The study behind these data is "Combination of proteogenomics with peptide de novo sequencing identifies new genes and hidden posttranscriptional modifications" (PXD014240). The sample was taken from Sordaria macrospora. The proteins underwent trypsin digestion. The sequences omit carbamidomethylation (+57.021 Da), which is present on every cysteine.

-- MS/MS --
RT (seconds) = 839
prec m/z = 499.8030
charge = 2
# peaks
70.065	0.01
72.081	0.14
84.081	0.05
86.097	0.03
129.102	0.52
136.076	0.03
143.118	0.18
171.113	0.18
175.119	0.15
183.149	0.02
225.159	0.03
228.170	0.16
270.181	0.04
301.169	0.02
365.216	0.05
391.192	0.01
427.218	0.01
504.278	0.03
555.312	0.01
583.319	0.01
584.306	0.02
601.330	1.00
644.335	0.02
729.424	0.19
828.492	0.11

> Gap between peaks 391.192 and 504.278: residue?
Peak-to-peak difference 113.086; matches leucine or isoleucine (L/I), residue mass 113.084.

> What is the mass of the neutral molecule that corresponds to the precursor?
It is 997.591 Da, since (m/z − 1.00728) × 2 gives that value.

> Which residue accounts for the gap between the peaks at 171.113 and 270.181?
With a residue mass of 99.068, valine (V) matches the gap of 99.068.

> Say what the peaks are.
y1 +R at 175.119 | y3 +TD at 391.192 | y4 +L at 504.278 | y5 +P at 601.330 | y5++ at 301.169 | y6 +K at 729.424 | y6++ at 365.216 | y7 +V at 828.492 | b2 +GI at 171.113 | b3 +V at 270.181 | y5-H2O at 583.319 | y5-NH3 at 584.306 | a2 at 143.118 | internal VK at 228.170 | internal PLTD at 427.218 | imm P at 70.065 | imm V at 72.081 | imm K-NH3 at 84.081 | imm L/I at 86.097

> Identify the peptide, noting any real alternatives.
GIVKPLTDR
Reliability: 99%

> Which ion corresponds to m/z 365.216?
The peak at m/z 365.216 is assigned to y6++, which represents the last 6 residues (KPLTDR), charge 2+.

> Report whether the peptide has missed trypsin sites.
Count: 0.

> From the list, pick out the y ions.
y1, y3, y4, y5, y6 and y7.

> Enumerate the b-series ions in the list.
b2 and b3.